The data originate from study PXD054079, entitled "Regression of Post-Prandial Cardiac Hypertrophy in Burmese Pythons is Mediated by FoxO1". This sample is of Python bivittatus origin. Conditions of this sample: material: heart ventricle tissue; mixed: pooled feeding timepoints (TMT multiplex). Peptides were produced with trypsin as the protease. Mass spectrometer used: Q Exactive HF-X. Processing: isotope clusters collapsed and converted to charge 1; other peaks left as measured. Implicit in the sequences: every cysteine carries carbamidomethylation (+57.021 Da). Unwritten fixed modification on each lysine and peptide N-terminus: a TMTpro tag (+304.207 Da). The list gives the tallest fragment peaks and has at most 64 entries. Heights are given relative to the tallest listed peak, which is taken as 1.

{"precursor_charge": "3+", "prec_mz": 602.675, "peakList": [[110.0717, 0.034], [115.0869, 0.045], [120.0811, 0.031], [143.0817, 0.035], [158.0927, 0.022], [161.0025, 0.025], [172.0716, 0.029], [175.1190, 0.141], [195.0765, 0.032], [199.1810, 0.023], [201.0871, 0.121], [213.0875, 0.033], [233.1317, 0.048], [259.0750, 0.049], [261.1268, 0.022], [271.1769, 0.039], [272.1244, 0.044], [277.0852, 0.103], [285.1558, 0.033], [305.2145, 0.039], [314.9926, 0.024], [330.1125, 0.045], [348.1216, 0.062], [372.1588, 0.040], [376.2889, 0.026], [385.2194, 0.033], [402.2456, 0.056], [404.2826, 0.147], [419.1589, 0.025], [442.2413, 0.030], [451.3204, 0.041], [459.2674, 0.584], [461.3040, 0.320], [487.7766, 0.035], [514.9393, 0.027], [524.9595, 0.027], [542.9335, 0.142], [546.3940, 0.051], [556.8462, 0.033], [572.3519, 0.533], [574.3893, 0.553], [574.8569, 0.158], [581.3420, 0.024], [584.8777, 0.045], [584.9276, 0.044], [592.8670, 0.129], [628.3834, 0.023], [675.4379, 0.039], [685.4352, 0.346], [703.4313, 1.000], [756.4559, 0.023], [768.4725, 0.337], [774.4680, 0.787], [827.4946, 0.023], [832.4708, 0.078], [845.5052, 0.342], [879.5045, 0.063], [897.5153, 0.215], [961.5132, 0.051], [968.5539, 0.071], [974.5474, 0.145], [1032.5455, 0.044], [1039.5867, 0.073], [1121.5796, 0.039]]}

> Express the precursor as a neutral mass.
Using (m/z − 1.00728) × 3, the mass is 1805.003 Da.

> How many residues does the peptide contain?
14 residues in total.

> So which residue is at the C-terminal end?
Arginine, symbol R.

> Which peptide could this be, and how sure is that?
VGIEAAEM[+15.9949]LLGNLR
P(correct): 99%

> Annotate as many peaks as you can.
- 175.1190: y1 +R
- 402.2456: y3 +NL
- 459.2674: y4 +G
- 572.3519: y5 +L
- 685.4352: y6 +L
- 832.4708: y7 +M[+15.9949]
- 961.5132: y8 +E
- 1032.5455: y9 +A
- 404.2826: b1 +V
- 461.3040: b2 +G
- 574.3893: b3 +I
- 703.4313: b4 +E
- 774.4680: b5 +A
- 845.5052: b6 +A
- 974.5474: b7 +E
- 1121.5796: b8 +M[+15.9949]
- 158.0927: y1-17
- 271.1769: y2-17
- 385.2194: y3-17
- 442.2413: y4-17
- 768.4725: y7-64
- 897.5153: y8-64
- 968.5539: y9-64
- 1039.5867: y10-64
- 756.4559: b5-18
- 827.4946: b6-18
- 376.2889: a1
- 546.3940: a3
- 675.4379: a4
- 581.3420: prec-64^3+
- 115.0869: int AA-28
- 143.0817: int AA
- 172.0716: int GN
- 201.0871: int EA
- 233.1317: int M[+15.9949]L-28
- 259.0750: int EM[+15.9949]-18
- 261.1268: int M[+15.9949]L
- 272.1244: int EAA
- 277.0852: int EM[+15.9949]
- 285.1558: int LGN
- 330.1125: int AEM[+15.9949]-18
- 348.1216: int AEM[+15.9949]
- 419.1589: int AAEM[+15.9949]
- 305.2145: intact tag